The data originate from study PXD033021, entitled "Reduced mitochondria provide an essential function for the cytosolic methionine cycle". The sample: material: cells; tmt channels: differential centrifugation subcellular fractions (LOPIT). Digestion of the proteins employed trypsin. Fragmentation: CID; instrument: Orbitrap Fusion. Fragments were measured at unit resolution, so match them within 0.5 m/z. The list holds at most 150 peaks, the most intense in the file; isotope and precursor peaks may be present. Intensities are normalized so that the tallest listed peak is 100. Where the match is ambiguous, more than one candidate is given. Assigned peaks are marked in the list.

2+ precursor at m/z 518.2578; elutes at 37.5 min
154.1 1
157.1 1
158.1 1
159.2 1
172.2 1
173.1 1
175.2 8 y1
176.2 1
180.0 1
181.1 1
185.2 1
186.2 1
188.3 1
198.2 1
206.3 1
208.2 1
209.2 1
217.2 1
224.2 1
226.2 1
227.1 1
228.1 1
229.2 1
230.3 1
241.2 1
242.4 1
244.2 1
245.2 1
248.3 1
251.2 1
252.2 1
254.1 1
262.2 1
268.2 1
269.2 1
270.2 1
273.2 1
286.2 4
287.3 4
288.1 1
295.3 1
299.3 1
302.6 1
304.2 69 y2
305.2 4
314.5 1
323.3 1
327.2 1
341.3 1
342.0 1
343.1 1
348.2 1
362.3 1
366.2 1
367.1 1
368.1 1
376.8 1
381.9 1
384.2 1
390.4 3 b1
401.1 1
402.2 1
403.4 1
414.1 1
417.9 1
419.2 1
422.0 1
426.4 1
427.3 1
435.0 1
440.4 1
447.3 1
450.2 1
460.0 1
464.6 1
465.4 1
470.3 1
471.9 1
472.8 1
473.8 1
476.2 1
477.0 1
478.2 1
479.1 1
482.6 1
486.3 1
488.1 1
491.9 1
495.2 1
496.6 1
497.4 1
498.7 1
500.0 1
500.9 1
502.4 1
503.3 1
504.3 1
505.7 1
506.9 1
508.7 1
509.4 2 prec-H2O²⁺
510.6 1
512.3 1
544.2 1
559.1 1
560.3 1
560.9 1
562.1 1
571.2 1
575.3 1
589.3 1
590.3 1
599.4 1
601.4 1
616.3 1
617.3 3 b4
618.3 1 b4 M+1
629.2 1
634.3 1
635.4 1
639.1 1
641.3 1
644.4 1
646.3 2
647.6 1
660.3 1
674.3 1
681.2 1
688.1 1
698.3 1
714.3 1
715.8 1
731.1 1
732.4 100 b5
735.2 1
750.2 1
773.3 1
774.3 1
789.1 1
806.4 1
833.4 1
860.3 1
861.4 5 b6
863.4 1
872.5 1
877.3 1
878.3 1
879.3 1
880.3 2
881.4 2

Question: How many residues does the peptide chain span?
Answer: It has 7 residues.

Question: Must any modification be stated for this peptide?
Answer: Yes. Modification entry: a TMT 6/10/11-plex tag on the N-terminus and carbamidomethylation on C1.

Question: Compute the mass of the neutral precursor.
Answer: 1034.501 Da, the result of (m/z minus 1.00728) times 2.

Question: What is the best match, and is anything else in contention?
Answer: (tmt)-C(cam)GGIDER (0.99)